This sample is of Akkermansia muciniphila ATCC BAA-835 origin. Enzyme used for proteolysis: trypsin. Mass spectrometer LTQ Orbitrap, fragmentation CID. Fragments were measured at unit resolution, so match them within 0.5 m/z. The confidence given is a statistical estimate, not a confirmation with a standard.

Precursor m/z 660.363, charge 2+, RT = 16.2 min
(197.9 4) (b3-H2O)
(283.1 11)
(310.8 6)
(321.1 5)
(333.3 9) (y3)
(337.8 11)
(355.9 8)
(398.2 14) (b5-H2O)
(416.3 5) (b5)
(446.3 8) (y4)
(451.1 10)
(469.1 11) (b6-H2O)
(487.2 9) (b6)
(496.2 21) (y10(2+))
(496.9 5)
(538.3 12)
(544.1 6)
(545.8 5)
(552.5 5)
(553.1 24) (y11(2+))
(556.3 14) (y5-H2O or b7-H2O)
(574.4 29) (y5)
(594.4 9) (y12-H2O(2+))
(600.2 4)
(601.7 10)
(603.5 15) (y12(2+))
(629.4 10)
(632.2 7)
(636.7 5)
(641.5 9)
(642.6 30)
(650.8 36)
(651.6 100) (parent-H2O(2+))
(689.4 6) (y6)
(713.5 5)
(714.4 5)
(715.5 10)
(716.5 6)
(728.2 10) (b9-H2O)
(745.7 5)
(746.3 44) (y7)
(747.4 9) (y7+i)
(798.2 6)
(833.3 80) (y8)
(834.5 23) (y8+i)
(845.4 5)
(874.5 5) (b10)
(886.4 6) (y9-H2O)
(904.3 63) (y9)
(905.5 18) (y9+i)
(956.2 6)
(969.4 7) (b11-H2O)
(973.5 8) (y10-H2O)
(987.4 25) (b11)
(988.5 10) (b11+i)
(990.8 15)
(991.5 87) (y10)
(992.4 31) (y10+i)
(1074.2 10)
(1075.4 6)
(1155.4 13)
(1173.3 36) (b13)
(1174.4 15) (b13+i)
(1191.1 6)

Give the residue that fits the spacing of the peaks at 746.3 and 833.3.
The step is 87.0; serine (S) has residue mass 87.0 and matches it.

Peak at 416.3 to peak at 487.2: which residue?
Subtraction gives 70.9, which matches the residue mass of alanine (A) (71.0).

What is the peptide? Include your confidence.
GGTLSASGDKISVK (0.99)

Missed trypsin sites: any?
1; cleavage was missed after K10.

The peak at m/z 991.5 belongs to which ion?
The annotation at m/z 991.5 is y10, which stands for the last 10 residues (SASGDKISVK), charge 1+.

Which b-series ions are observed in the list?
b5, b6, b10, b11 and b13.